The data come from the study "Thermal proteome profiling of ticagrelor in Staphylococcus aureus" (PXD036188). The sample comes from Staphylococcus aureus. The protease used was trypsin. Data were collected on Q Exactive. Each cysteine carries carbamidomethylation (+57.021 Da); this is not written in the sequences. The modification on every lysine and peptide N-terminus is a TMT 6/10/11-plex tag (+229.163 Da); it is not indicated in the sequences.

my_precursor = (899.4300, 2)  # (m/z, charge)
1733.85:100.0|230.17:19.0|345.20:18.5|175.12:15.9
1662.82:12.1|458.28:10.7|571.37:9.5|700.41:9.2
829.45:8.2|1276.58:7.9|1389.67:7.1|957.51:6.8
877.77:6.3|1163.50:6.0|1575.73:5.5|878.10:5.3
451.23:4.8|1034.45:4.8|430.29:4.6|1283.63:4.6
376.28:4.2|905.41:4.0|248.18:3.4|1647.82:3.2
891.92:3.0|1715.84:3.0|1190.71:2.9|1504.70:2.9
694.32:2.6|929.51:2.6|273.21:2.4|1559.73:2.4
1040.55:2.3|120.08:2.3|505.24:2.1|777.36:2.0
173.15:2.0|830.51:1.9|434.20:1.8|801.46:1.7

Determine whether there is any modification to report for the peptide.
Modified: yes (oxidation on M7).

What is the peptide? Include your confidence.
DILEEQM(ox)NEFER
Probability: 0.99
Lower-ranked matches: none close

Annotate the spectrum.
immonium F = 120.08, y1 = 175.12, intact tag = 230.17, b1 = 345.20, a2 = 430.29, y3-NH3 = 434.20, y3 = 451.23, b2 = 458.28, b3 = 571.37, y5 = 694.32, b4 = 700.41, y6-CH4SO = 777.36, a5 = 801.46, b5 = 829.45, y7-CH4SO = 905.41, a6 = 929.51, b6 = 957.51, y8-CH4SO = 1034.45, b7-CH4SO = 1040.55, y9-CH4SO = 1163.50, y10-CH4SO = 1276.58, b9-CH4SO = 1283.63, y11-CH4SO = 1389.67

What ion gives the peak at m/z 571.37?
m/z 571.37 is b3: the first 3 residues (DIL), charge 1+.

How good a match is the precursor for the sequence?
The theoretical value, m/z 899.4300, yields a relative error of 0.0 ppm.

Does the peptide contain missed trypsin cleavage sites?
Zero missed sites.